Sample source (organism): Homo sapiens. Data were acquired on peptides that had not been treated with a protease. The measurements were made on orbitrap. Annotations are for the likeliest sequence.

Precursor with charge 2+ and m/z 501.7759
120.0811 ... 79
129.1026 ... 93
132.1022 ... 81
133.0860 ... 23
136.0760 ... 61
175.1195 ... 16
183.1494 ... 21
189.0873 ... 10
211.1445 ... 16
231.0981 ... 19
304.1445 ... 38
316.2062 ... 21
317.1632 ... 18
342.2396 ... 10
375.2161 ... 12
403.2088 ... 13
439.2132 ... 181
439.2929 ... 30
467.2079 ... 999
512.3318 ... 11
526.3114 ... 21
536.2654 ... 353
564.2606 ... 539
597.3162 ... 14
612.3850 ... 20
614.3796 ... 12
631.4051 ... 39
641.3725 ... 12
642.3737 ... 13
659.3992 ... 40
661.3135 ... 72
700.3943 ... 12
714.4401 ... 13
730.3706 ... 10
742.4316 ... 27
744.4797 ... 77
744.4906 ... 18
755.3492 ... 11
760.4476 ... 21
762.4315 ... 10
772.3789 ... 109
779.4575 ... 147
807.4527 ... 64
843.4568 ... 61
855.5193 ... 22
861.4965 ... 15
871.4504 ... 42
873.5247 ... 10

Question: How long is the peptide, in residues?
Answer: 8 amino acid residues.

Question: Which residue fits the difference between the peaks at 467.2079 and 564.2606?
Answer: With a residue mass of 97.0528, proline (P) matches the gap of 97.0527.

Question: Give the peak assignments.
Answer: 132.1022 [y1 +I], 342.2396 [y3 +PL], 439.2929 [y4 +P], 304.1445 [b2 +RM(+15.99)], 467.2079 [b3 +Y], 564.2606 [b4 +P], 661.3135 [b5 +P], 871.4504 [b7 +PL], 403.2088 [b3-CH4SO], 597.3162 [b5-CH4SO], 807.4527 [b7-CH4SO], 439.2132 [a3], 536.2654 [a4], 843.4568 [a7], 183.1494 [int(PL-CO)], 211.1445 [int(PL)], 136.0760 [imm(Y)]

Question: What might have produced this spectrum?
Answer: RM(+15.99)YPPPLI
P(correct): 0.99